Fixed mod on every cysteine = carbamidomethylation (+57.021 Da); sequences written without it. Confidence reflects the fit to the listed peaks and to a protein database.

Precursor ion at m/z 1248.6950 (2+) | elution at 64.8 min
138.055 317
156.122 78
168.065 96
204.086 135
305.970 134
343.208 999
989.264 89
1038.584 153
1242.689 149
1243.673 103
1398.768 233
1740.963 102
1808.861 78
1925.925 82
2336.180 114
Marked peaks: {"343.208": "y3", "1038.584": "y10", "1242.689": "y12", "1398.768": "y14", "1740.963": "y18"}
Top hit: KTLIANDGTALGVGFPIGITVDPAR, tentative
Observed mass: 2495.375 Da

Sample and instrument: Biological source: Homo sapiens. Experimental condition: run type: fraction series; material: kidney cortex biopsy, pooled; fraction: gel slice 01. The digestion used trypsin. The mass spectrometer used for acquisition was Q Exactive HF.